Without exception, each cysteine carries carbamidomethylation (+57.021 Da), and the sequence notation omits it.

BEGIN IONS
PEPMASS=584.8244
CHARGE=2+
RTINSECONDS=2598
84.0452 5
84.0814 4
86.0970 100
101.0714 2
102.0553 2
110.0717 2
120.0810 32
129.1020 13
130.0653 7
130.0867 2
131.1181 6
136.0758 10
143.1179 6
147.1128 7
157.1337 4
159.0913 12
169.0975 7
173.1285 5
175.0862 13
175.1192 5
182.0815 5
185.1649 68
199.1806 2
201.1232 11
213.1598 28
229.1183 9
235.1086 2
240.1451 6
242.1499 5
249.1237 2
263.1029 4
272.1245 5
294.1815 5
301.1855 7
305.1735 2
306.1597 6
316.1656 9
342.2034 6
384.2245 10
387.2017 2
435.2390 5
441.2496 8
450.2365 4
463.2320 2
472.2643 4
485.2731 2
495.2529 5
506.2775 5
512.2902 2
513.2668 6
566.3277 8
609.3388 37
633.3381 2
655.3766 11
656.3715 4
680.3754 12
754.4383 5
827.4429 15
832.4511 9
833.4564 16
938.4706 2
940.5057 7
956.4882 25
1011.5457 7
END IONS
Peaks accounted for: 147.1128 [y1], 294.1815 [y2], 441.2496 [y3], 512.2902 [y4], 609.3388 [y5], 305.1735 [y5^2], 680.3754 [y6], 827.4429 [y7], 956.4882 [y8], 213.1598 [b2], 342.2034 [b3], 129.1020 [y1-H2O], 130.0867 [y1-NH3], 938.4706 [y8-H2O], 185.1649 [a2], 169.0975 [int(AP)], 201.1232 [int(VE-CO)], 229.1183 [int(VE)], 316.1656 [int(FAP)], 387.2017 [int(FAPA)], 463.2320 [int(PAFF)], 84.0452 [immonium E-H2O], 84.0814 [immonium K-NH3], 86.0970 [immonium L/I], 102.0553 [immonium E], 120.0810 [immonium F]
Putative peptide: LVEFAPAFFK (very strong)
Mods: none; Molecular formula: C60H85N11O13; Calculated monoisotopic mass: 1167.6328 Da; Bond coverage: 8 of 9; Organism: Homo sapiens; Precursor neutral mass: 1167.634 Da; Residues the ladder does not order: L1-V2

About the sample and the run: Organism of origin: Homo sapiens. Experimental condition: run type: fraction series; strain: Hep3B; material: cells; health: hepatocellular carcinoma; method: Q Exactive, data-dependent LC-MS/MS; fraction: fraction 18. Method used for fragmentation: HCD.